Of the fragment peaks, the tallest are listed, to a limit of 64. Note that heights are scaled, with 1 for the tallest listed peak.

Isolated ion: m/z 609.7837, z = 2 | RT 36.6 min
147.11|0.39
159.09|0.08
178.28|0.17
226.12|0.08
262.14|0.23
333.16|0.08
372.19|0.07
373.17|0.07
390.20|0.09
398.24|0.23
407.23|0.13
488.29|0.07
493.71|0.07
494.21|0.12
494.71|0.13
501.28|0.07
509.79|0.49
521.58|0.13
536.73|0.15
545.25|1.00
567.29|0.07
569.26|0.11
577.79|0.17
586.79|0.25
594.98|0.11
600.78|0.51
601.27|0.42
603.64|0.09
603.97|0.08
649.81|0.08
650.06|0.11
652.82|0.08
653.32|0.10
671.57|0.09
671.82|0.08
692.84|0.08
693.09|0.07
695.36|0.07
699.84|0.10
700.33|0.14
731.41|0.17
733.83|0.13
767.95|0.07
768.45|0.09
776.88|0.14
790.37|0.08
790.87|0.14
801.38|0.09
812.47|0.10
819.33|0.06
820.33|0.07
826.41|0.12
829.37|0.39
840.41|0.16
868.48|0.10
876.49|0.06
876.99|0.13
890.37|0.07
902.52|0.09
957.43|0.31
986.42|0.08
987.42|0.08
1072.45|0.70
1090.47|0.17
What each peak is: {"147.11": "y1", "226.12": "b2-H2O", "372.19": "b3", "373.17": "y3-NH3", "390.20": "y3", "536.73": "b9^2", "600.78": "prec-H2O^2", "601.27": "prec-NH3^2", "700.33": "b6", "801.38": "a7", "829.37": "b7", "957.43": "y8-H2O", "1072.45": "b9"}
Assignment: DKQQAEENEK [moderate]
Measured neutral mass: 1217.553 Da

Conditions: Organisms in this study: Homo sapiens and Mus musculus. Sample conditions: genotype: JMJD5 wild type. Digested with trypsin. Fragment spectra were generated by HCD and measured on Orbitrap Fusion Lumos.